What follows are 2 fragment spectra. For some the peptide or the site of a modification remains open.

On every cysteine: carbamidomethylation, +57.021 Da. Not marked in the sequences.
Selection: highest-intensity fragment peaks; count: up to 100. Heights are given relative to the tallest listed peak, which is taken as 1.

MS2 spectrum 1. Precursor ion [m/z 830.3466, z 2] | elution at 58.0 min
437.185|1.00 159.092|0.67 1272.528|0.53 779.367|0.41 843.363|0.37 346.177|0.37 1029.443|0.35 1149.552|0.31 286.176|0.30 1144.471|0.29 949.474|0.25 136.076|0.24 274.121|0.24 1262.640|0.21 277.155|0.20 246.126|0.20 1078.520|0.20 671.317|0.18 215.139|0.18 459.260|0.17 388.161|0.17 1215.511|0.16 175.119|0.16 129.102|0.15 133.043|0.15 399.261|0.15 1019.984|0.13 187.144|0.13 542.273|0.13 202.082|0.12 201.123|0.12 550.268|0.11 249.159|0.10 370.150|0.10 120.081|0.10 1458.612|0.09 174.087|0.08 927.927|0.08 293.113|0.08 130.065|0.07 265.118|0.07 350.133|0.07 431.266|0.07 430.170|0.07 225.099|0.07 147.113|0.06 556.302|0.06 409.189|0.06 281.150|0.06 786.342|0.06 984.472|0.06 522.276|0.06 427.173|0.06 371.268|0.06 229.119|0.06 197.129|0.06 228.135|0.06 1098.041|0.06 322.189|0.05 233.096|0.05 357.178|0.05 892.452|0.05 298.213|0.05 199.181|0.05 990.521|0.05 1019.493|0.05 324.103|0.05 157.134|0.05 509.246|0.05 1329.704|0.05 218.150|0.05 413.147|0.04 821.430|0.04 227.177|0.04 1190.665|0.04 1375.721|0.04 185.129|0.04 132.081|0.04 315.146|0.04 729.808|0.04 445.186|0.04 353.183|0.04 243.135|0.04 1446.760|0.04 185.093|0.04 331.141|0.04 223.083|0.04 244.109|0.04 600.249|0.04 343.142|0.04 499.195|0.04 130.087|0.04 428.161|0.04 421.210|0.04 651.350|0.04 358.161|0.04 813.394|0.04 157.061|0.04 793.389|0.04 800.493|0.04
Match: NSWGADWGDEGYFR (more likely than not)
Peak labels:
- y1, 175.119
- y2, 322.189
- y4, 542.273
- y5, 671.317
- y6, 786.342
- y7, 843.363
- y8, 1029.443
- y9, 1144.471
- y10, 1215.511
- y11, 1272.528
- y12, 1458.612
- y12 2+, 729.808
- b2, 202.082
- b3, 388.161
- b4, 445.186
- b3-H2O, 370.150
- b4-H2O, 427.173
- b4-NH3, 428.161
- b5-NH3, 499.195
- a2, 174.087
- internal WGA, 315.146
- internal SWG, 331.141
- internal EGY, 350.133
- internal WGAD, 430.170
- immonium F, 120.081
- immonium Y, 136.076
- immonium W, 159.092

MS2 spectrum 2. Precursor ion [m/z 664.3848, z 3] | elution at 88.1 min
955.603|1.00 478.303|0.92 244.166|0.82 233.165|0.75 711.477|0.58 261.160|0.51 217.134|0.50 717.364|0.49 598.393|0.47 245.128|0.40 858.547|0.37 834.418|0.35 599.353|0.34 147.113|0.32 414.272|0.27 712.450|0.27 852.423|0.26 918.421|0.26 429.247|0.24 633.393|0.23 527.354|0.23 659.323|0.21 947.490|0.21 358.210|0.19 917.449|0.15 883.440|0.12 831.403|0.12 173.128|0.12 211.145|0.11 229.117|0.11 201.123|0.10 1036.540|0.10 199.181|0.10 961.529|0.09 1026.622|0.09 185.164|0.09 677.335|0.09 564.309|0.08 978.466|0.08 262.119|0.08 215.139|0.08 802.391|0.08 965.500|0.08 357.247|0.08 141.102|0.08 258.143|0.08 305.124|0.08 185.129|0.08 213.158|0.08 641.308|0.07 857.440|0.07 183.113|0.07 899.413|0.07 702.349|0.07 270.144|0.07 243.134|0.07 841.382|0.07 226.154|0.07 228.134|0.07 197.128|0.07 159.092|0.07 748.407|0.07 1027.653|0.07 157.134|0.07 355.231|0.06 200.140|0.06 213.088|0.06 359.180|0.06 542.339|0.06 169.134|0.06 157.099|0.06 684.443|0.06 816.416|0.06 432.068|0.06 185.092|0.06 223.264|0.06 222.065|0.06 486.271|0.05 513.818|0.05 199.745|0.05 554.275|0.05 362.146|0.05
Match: FLVGFSGGSLAPFLALGLPK (more likely than not)
Peak labels:
- y1, 147.113
- y2, 244.166
- y3, 357.247
- y4, 414.272
- y5, 527.354
- y6, 598.393
- y7, 711.477
- y8, 858.547
- y9, 955.603
- y9 2+, 478.303
- y10, 1026.622
- y10 2+, 513.818
- b2, 261.160
- b5, 564.309
- b9, 852.423
- b10, 965.500
- b11, 1036.540
- y2-H2O, 226.154
- y13-H2O 2+, 633.393
- b9-H2O, 834.418
- b10-H2O, 947.490
- a2, 233.165
- internal VG, 157.099
- internal LA-CO, 157.134
- internal SL-CO, 173.128
- internal SL-H2O, 183.113
- internal LA, 185.129
- internal LV-CO, 185.164
- internal SL, 201.123
- internal LP, 211.145
- internal LV, 213.158
- internal PF-CO, 217.134
- internal PF, 245.128
- internal GSL, 258.143
- internal LALG, 355.231
- internal PFL, 358.210
- internal LAPF, 429.247
- internal PFLALG, 599.353

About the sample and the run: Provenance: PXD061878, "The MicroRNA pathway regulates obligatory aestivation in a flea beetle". The analysed material came from Psylliodes chrysocephalus. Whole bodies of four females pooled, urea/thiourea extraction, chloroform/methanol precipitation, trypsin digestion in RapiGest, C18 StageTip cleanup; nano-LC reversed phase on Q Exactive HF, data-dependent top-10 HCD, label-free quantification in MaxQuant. The sample: material: whole body, adult females (pool of 4). Enzymatic digestion was performed using trypsin. The fragmentation method was HCD.